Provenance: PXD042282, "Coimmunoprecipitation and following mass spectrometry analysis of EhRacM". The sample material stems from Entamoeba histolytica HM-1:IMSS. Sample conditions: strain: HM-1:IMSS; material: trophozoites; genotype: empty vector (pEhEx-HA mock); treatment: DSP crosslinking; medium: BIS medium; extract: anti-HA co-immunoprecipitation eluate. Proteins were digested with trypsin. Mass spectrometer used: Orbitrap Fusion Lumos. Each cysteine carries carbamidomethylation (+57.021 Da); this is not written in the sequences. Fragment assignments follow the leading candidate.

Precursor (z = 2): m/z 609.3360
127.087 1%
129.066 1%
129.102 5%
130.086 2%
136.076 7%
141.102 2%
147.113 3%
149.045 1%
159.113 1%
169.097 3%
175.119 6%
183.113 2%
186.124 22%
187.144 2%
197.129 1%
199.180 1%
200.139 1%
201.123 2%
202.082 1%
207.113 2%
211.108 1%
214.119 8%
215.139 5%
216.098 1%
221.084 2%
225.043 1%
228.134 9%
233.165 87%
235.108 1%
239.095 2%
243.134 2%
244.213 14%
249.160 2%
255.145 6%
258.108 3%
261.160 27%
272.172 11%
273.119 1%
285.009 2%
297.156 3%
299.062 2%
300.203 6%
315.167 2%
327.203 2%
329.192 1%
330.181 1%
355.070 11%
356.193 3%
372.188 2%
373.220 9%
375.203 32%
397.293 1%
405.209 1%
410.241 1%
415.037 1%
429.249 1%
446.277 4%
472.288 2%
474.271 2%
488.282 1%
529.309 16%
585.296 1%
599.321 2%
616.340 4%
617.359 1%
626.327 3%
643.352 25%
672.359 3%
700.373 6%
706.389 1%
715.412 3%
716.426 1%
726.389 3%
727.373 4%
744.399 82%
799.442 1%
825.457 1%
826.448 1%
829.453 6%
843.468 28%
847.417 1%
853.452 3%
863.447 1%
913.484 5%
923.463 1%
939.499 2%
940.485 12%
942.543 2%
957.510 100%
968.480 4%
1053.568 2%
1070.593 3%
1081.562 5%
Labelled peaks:
- 175.119: y1 +R
- 272.172: y2 +P
- 373.220: y3 +T
- 472.288: y4 +V
- 529.309: y5 +G
- 643.352: y6 +N
- 744.399: y7 +T
- 843.468: y8 +V
- 957.510: y9 +N
- 1070.593: y10 +I
- 261.160: b2 +FI
- 375.203: b3 +N
- 474.271: b4 +V
- 255.145: y2-17
- 356.193: y3-17
- 626.327: y6-17
- 726.389: y7-18
- 727.373: y7-17
- 825.457: y8-18
- 826.448: y8-17
- 939.499: y9-18
- 940.485: y9-17
- 1053.568: y10-17
- 233.165: a2
- 446.277: a4
- 183.113: internal VT-18
- 186.124: internal NV-28
- 200.139: internal IN-28
- 201.123: internal VT
- 214.119: internal NV
- 216.098: internal TN
- 228.134: internal IN
- 273.119: internal TNG
- 297.156: internal NVT-18
- 315.167: internal NVT
- 327.203: internal INV
- 372.188: internal VTNG
Possible identities:
1. FINVTNGVTPR [0.99]
Modified residues: none
Precursor error: +0.8 ppm
Precursor neutral mass: 1216.657 Da
Order not shown by the fragments: none